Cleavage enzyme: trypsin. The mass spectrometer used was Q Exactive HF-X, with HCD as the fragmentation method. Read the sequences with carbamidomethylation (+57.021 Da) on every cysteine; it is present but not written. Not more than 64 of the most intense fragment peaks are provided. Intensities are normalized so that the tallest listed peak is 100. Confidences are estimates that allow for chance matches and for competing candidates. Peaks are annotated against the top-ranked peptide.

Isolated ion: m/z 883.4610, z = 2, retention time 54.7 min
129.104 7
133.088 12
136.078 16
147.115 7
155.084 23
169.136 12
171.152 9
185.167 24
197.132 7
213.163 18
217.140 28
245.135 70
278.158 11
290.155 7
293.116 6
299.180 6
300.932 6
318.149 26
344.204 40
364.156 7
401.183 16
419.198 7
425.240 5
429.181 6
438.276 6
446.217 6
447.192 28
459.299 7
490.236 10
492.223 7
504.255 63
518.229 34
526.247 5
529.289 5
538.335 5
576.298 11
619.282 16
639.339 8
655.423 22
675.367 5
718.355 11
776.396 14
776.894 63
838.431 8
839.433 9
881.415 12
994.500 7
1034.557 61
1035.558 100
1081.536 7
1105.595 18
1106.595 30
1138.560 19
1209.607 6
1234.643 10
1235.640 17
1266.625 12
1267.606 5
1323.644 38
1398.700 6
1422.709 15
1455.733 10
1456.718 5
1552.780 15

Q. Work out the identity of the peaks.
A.
- y1 +K, 147.115
- y2 +M, 278.158
- y4 +PE, 504.255
- y5 +D, 619.282
- y6 +V, 718.355
- y7 +Y, 881.415
- y8 +L, 994.500
- y9 +S, 1081.536
- y10 +G, 1138.560
- y11 +A, 1209.607
- y12 +G, 1266.625
- y13 +G, 1323.644
- y14 +V, 1422.709
- b2 +LM, 245.135
- b3 +V, 344.204
- y1-H2O, 129.104
- a2, 217.140
- imm Y, 136.078

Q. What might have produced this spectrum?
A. LMVVGGAGSLYVDPEMK [0.99]

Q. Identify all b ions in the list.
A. b2 and b3.

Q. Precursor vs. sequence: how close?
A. Calculated m/z: 883.4468; error: +16.1 ppm.

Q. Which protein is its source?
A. NAD(P)-dependent oxidoreductase (MX635_01610, A0AAW8R6Z9, Carnobacterium divergens), residues 96 to 112 (other genes whose proteins hold it: 1).

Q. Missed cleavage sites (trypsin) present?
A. None.